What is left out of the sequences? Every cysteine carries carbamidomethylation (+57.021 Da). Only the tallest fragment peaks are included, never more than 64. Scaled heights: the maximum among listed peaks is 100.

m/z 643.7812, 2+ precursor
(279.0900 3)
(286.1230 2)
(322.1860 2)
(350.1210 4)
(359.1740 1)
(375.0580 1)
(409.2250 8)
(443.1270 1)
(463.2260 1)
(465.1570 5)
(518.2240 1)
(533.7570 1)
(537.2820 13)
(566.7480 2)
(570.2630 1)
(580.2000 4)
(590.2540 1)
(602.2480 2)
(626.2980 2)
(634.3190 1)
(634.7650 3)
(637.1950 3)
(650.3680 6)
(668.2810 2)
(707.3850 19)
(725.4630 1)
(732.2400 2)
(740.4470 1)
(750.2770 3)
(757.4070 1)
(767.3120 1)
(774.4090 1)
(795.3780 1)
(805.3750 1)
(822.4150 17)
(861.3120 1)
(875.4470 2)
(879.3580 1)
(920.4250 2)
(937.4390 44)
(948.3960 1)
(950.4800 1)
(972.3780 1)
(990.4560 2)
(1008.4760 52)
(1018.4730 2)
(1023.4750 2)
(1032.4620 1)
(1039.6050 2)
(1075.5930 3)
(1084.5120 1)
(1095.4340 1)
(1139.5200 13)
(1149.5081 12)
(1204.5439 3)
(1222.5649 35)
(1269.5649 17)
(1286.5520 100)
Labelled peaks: precursor (1286.5520), y9 (1008.4760), y8 (937.4390), y6 (707.3850), y7 (822.4150), y10 (1139.5200), y4 (537.2820), y3 (409.2250), y5 (650.3680), b3 (350.1210), precursor-H2O^2+ (634.7650), b7 (750.2770), b6 (637.1950), y9-H2O (990.4560), y2 (322.1860), y8-NH3 (920.4250), b3-CH4SO (286.1230), b10-NH3 (1095.4340), y10^2+ (570.2630), b8-NH3 (861.3120), y7-NH3 (805.3750)
ID: M[Oxidation]MADDGLQSFR
Chance of being right: 0.98
Formula: C52H83N15O19S2 | Calculated mass: 1285.5431 Da | Share of listed intensity explained: 71% | Bonds covered: 9 of 10 | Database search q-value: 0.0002 | Organism: Phytophthora nicotianae | Precursor neutral mass: 1285.548 Da | Residues the ladder does not order: F10-R11

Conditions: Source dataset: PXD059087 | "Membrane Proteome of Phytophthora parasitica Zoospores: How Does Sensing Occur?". The analysed material came from Phytophthora nicotianae. Experimental condition: material: zoospore flagella membrane fraction; time: zoospore stage; medium: V8 liquid medium, then 2% water agar for 7 days, zoospores released in water; extract: membrane-enriched (Mem-PER), SDS-PAGE gel band in-gel tryptic digest. Digestion of the proteins employed trypsin. MS used: timsTOF Pro.